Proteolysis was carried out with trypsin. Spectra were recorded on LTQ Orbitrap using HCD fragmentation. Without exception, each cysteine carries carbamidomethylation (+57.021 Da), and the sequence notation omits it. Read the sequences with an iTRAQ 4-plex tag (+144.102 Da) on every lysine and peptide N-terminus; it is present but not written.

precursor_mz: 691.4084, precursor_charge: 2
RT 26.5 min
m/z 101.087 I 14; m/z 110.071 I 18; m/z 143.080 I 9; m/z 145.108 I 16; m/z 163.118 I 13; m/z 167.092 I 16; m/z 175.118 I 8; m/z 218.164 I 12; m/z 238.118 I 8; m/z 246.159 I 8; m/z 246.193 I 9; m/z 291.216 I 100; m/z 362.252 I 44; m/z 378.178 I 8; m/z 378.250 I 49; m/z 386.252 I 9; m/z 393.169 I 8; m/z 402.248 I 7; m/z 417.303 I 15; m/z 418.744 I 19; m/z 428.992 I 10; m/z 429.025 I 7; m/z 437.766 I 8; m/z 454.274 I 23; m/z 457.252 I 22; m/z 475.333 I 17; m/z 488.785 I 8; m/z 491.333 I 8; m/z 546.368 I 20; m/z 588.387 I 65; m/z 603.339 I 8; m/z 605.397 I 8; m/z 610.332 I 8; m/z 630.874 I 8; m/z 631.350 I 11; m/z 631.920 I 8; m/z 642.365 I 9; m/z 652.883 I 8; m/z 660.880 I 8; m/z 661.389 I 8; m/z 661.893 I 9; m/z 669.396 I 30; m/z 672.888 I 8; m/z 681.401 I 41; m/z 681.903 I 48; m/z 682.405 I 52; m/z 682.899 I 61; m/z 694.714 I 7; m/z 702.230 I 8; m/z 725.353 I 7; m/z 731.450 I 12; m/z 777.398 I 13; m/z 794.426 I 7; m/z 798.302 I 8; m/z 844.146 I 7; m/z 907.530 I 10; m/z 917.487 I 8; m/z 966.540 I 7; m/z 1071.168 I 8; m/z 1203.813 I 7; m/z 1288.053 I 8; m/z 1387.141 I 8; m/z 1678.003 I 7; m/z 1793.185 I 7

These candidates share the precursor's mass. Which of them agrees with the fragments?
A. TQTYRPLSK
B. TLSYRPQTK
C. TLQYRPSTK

The answer is A, TQTYRPLSK. Matched b and y ions: 7 for A, 2 for B and 2 for C.

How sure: 0.98
Peak labels: a1+ = 218.164 | b1+ = 246.159 | y1+ = 291.216 | y2+ = 378.250 | y6++ = 454.274 | b3-H2O+ = 457.252 | y3+ = 491.333 | y4+ = 588.387 | parent-H2O++ = 682.405 | parent-NH3++ = 682.899 | b5-NH3+ = 777.398 | b5+ = 794.426